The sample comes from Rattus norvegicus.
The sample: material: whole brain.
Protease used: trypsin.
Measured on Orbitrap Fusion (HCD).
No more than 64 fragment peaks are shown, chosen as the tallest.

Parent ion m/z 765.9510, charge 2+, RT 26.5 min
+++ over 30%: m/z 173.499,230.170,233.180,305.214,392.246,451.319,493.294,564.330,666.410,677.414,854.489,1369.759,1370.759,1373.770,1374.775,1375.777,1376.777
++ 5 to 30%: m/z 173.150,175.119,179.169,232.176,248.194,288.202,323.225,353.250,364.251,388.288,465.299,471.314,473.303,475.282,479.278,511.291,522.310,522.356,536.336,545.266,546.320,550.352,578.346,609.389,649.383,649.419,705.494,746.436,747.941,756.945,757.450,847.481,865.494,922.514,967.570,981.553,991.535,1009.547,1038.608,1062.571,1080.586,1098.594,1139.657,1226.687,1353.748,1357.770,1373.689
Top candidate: [TMTpro]-STAISTGSAK[TMTpro] - confident, 99%
Modifications: a TMTpro tag on the N-terminus and a TMTpro tag on K10
Elemental formula: C53[13C]14H117N13[15N]4O22
Calculated monoisotopic mass: 1529.8910 Da
Precursor mass error: -2.3 ppm
Bond coverage: 8 of 9
Residues whose order the peaks leave open: S5-T6
Fragment assignments: 305.214 = whole tag | 364.251 = a1 | 392.246 = b1 | 451.319 = y1 | 465.299 = a2 | 475.282 = b2-H2O | 493.294 = b2 | 511.291 = y8-NH3++ | 522.356 = y2 | 536.336 = a3 | 546.320 = b3-H2O | 564.330 = b3 | 609.389 = y3 | 649.383 = y4-NH3 | 649.419 = a4 | 666.410 = y4 | 677.414 = b4 | 746.436 = b5-H2O | 756.945 = p-H2O++ | 757.450 = p-H2O++ iso1 | 847.481 = b6-H2O | 854.489 = y6 | 865.494 = b6 | 922.514 = b7 | 967.570 = y7 | 981.553 = a8 | 991.535 = b8-H2O | 1009.547 = b8 | 1038.608 = y8 | 1062.571 = b9-H2O | 1080.586 = b9 | 1139.657 = y9